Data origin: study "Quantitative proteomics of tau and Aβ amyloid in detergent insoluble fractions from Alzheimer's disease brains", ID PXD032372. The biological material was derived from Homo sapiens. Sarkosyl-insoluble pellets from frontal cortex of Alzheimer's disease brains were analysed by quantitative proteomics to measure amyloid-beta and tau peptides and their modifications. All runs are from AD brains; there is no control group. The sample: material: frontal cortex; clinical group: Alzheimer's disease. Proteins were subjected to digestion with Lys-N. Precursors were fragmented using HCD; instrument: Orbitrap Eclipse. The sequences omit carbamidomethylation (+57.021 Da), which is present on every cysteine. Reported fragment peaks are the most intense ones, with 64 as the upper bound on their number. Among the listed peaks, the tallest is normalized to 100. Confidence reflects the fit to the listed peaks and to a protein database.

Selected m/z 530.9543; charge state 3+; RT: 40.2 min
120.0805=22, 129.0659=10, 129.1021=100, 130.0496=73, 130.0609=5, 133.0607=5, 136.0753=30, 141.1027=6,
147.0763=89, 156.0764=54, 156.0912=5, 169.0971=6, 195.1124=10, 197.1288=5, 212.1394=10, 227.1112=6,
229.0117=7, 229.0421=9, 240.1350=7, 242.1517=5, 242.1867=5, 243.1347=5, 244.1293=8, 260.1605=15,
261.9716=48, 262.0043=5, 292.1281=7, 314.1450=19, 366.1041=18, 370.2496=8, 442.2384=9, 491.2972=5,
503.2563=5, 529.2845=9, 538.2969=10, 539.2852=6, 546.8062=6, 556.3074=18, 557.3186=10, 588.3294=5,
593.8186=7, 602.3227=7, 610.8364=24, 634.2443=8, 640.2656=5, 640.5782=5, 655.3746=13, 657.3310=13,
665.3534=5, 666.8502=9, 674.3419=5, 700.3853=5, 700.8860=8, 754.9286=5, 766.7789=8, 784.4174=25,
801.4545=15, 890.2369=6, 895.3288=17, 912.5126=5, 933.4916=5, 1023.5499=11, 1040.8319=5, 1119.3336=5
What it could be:
1. KLQGEVEKYQQLQ | 0.99
Theoretical neutral mass: 1589.8413 Da | Share of listed intensity explained: 37% | Cleavages seen: 10 of 12 | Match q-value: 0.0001 | Residues the ladder does not order: K1-L2, G4-E5
Identified fragments:
120.0805=22 "?", 129.0659=10 "y_1-H2O", 129.1021=100 "?", 130.0496=73 "y_1-NH3", 130.0609=5 "?", 133.0607=5 "?", 136.0753=30 "Y immonium", 141.1027=6 "?",
147.0763=89 "y_1", 156.0764=54 "?", 156.0912=5 "?", 169.0971=6 "?", 195.1124=10 "?", 197.1288=5 "?", 212.1394=10 "?", 227.1112=6 "?",
229.0117=7 "?", 229.0421=9 "?", 240.1350=7 "?", 242.1517=5 "y_2-H2O", 242.1867=5 "b_2", 243.1347=5 "y_2-NH3", 244.1293=8 "?", 260.1605=15 "y_2",
261.9716=48 "?", 262.0043=5 "?", 292.1281=7 "?", 314.1450=19 "?", 366.1041=18 "?", 370.2496=8 "b_3", 442.2384=9 "?", 491.2972=5 "?",
503.2563=5 "?", 529.2845=9 "b_9-H2O++", 538.2969=10 "b_9++", 539.2852=6 "b_5-NH3", 546.8062=6 "?", 556.3074=18 "b_5", 557.3186=10 "?", 588.3294=5 "?",
593.8186=7 "?", 602.3227=7 "b_10++", 610.8364=24 "?", 634.2443=8 "?", 640.2656=5 "?", 640.5782=5 "?", 655.3746=13 "b_6", 657.3310=13 "?",
665.3534=5 "?", 666.8502=9 "?", 674.3419=5 "?", 700.3853=5 "?", 700.8860=8 "?", 754.9286=5 "?", 766.7789=8 "?", 784.4174=25 "b_7",
801.4545=15 "?", 890.2369=6 "?", 895.3288=17 "?", 912.5126=5 "b_8", 933.4916=5 "?", 1023.5499=11 "?", 1040.8319=5 "?", 1119.3336=5 "?"